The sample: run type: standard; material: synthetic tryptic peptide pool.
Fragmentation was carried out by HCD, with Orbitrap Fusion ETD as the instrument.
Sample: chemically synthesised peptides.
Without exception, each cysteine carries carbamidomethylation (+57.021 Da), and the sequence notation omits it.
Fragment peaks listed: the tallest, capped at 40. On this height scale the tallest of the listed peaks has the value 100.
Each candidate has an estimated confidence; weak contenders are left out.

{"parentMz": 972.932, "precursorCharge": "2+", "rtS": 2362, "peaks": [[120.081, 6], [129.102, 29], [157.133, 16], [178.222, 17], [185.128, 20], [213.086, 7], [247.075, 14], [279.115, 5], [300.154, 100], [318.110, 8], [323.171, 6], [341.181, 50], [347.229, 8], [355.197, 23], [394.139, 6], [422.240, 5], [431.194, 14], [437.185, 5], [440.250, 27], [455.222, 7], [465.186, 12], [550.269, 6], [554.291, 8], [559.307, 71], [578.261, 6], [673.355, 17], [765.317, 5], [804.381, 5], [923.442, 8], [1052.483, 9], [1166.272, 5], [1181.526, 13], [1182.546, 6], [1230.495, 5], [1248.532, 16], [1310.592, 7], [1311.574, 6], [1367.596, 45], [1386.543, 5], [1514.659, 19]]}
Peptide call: LADMFGEEESYNPDKVT
Probability: 99%
Explained intensity: 75%; Bond coverage: 10 of 16; Order not fixed by the main ion series: L1-A2, G6-E7, S10-Y11, P13-D14, K15-T17
Peak identities:
mz,ion
300.154,b3
559.307,y5
341.181,int PDK
1367.596,y12
440.250,int PDKV
185.128,b2
1514.659,y13
673.355,y6
157.133,a2
247.075,int DM
431.194,b4
1181.526,y10
1052.483,y9
318.110,int ADM
347.229,y3
923.442,y8
455.222,int NPDK
213.086,int PD
394.139,int DMF
578.261,b5
550.269,a5
120.081,immonium F
279.115,int MF
1386.543,b12